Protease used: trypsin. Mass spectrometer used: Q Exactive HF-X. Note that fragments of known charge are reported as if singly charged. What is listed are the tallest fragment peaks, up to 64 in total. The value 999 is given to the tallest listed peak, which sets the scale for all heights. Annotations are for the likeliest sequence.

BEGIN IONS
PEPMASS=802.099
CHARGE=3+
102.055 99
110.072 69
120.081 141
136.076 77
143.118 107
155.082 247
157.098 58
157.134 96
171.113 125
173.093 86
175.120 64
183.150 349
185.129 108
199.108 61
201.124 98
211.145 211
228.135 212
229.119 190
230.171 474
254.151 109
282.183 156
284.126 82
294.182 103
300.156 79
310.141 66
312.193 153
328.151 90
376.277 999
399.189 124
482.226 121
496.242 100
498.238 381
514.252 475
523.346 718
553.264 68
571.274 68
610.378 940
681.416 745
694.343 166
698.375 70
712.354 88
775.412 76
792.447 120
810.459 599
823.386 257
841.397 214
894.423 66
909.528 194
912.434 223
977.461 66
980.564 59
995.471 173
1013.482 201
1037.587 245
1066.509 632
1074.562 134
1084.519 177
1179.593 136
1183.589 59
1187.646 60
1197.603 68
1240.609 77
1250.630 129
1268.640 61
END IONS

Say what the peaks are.
- 376.28: y1 +K[TMT6plex]
- 523.35: y2 +F
- 610.38: y3 +S
- 681.42: y4 +A
- 810.46: y5 +E
- 909.53: y6 +V
- 980.56: y7 +A
- 1037.59: y8 +G
- 185.13: b2 +LA
- 282.18: b3 +P
- 698.38: b7
- 1197.60: b12
- 1268.64: b13 +A
- 792.45: y5-H2O
- 1179.59: b12-H2O
- 1250.63: b13-H2O
- 157.13: a2
- 143.12: int. AV-CO
- 155.08: int. AT-H2O
- 157.10: int. VG
- 171.11: int. AV
- 173.09: int. AT
- 183.15: int. PI-CO
- 199.11: int. PT
- 201.12: int. VE-CO
- 211.15: int. PI
- 228.14: int. AVG
- 229.12: int. VE
- 294.18: int. PIT-H2O
- 300.16: int. AVE
- 310.14: int. PTE-H2O
- 312.19: int. PIT
- 328.15: int. PTE
- 399.19: int. PTEA
- 514.25: int. PITSD
- 571.27: int. PTEATA
- 102.06: imm. E
- 120.08: imm. F
- 230.17: intact tag

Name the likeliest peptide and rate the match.
LAPITSDPTEATAVGAVEASFK[TMT6plex] [confident]

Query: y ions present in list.
y1, y2, y3, y4, y5, y6, y7 and y8.